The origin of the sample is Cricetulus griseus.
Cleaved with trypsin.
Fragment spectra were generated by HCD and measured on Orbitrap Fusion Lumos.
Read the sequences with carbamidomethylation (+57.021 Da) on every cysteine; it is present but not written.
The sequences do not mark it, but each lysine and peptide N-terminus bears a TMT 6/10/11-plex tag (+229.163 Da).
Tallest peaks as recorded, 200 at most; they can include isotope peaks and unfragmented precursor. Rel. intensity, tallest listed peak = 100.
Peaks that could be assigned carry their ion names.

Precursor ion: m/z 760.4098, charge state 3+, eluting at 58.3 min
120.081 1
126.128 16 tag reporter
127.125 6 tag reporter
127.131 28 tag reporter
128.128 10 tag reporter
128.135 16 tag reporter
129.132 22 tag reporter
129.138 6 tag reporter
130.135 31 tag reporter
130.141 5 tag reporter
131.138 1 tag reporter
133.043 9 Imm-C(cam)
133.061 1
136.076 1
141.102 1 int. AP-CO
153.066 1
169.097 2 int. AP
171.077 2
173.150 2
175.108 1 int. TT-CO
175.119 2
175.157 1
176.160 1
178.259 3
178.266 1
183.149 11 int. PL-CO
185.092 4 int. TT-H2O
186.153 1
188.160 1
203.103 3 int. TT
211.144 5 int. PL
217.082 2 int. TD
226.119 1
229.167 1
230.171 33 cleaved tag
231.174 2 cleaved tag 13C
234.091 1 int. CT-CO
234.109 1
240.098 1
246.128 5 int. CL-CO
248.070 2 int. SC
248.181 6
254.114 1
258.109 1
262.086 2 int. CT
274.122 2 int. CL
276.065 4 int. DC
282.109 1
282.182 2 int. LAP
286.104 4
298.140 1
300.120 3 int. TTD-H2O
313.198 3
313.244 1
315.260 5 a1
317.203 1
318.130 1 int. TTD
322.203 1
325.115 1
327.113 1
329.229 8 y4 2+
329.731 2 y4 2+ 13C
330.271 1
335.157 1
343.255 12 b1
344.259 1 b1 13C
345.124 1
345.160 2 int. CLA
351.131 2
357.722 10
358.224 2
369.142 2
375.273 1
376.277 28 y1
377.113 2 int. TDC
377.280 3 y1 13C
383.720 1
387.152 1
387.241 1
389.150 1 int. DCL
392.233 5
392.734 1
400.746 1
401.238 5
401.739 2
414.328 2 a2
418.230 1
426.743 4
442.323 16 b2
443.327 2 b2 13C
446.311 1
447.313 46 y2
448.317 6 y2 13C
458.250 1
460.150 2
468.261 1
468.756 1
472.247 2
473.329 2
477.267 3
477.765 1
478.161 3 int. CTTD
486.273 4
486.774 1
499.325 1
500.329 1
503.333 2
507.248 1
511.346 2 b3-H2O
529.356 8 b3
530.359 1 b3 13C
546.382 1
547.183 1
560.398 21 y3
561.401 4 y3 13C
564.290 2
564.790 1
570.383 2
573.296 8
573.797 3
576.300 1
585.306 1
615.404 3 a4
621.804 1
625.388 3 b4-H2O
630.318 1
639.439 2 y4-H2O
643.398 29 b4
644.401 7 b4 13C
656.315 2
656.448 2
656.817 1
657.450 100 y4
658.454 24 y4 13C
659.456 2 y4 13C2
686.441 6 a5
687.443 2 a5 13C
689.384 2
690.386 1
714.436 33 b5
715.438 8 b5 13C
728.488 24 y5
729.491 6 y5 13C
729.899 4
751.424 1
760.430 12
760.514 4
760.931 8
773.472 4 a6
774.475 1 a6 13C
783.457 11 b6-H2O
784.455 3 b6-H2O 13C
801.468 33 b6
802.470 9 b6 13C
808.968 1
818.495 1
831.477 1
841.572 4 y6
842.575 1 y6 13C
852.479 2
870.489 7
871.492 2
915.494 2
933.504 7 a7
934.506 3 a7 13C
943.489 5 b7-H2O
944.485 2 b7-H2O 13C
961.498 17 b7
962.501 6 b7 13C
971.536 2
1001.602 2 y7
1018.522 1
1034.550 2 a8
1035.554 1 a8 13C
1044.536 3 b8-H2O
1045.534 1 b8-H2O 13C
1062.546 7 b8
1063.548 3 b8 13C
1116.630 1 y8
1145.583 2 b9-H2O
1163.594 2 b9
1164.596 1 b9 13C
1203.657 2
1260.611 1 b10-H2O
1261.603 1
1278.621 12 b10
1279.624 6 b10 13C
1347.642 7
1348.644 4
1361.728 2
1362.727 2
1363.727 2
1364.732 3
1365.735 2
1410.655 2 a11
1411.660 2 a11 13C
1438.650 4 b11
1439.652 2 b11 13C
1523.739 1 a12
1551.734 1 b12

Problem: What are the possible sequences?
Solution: IVSNASCTTDCLAPLAK
Probability correct: 99%

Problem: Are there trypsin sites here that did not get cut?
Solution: No.